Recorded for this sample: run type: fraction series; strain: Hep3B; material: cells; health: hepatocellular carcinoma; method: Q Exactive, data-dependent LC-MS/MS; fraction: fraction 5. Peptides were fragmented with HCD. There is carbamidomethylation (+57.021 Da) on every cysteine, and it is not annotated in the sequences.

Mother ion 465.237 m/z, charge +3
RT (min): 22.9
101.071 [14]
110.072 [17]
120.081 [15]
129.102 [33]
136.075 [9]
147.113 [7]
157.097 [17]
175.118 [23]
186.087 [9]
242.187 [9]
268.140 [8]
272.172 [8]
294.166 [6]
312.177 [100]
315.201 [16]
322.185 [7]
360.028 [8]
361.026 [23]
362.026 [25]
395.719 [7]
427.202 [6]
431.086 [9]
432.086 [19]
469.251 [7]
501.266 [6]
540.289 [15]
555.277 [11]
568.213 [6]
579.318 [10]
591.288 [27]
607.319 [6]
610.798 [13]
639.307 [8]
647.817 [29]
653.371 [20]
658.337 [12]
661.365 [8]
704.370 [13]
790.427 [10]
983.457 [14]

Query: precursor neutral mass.
First m/z − 1.00728, then × 3: 1392.689 Da.

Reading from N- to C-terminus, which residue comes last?
Arginine, symbol R.

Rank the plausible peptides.
VGQGDFHLLDHR, 0.99

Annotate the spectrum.
312.177 [y2]; 129.102 [a2]; 647.817 [y11^2+]; 175.118 [y1]; 653.371 [y5]; 110.072 [imm(H)]; 157.097 [b2]; 540.289 [y4]; 120.081 [imm(F)]; 101.071 [imm(Q)]; 610.798 [y10-17^2+]; 555.277 [y9^2+]; 790.427 [y6]; 186.087 [int. GQ]; 639.307 [y11-17^2+]; 469.251 [y7^2+]; 395.719 [y6^2+]; 427.202 [y3]; 294.166 [y2-18]

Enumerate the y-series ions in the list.
y1, y2, y3, y4, y5, y6, y7, y9 and y11.

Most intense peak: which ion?
At m/z 312.177: y2, corresponding to the last 2 residues (HR), charge 1+.

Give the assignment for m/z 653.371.
That peak, m/z 653.371, is y5: the last 5 residues (LLDHR), charge 1+.